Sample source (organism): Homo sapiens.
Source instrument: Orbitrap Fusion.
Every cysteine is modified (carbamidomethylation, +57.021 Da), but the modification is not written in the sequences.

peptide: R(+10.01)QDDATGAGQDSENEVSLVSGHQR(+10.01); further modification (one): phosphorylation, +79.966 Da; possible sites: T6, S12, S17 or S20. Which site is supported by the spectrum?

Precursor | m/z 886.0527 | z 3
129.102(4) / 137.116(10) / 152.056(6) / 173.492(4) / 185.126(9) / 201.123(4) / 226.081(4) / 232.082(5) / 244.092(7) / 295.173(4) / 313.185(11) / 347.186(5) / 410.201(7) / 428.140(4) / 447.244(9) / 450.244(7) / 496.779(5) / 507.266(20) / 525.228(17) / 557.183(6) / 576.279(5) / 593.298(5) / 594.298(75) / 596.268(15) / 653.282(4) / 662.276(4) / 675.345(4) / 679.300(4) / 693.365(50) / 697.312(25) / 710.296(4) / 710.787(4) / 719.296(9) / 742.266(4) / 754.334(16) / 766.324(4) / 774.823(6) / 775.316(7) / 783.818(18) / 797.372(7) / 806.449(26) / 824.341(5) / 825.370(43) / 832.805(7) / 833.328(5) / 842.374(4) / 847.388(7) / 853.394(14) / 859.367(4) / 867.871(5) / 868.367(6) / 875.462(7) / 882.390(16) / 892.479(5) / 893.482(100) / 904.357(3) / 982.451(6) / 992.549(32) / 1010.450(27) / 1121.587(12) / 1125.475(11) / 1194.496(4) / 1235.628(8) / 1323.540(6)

Site = S12; peptide = R(+10.01)QDDATGAGQDS(+79.97)ENEVSLVSGHQR(+10.01). Putting the modification on S12 matches y8 at 893.482, y9 at 992.549 and y10 at 1121.587; putting it on S17 does not. S12 accounts for b6 at 697.312, b8 at 825.370 and b10 at 1010.450, which T6 cannot do. Checked against y5 at 594.298, y6 at 693.365 and y8 at 893.482: S12 fits, no fit for S20.

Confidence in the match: high
Matched peaks: {"y1": 185.126, "internal-SL": 201.123, "internal-QD": 244.092, "b2": 295.173, "y2": 313.185, "y6(2+)": 347.186, "b3": 410.201, "y8(2+)": 447.244, "y3": 450.244, "y9(2+)": 496.779, "y4": 507.266, "b4": 525.228, "y5": 594.298, "b5": 596.268, "b13-98(2+)": 662.276, "b6-18": 679.300, "y6": 693.365, "b6": 697.312, "b14-98(2+)": 719.296, "b7": 754.334, "b15-98(2+)": 783.818, "a8": 797.372, "y7": 806.449, "b8": 825.370, "b15(2+)": 832.805, "precursor-98(3+)": 853.394, "y8-18": 875.462, "b9": 882.390, "y8": 893.482, "a10": 982.451, "y9": 992.549, "b10": 1010.450, "y10": 1121.587, "b11": 1125.475, "b12-98": 1194.496, "y11": 1235.628, "b13-98": 1323.540}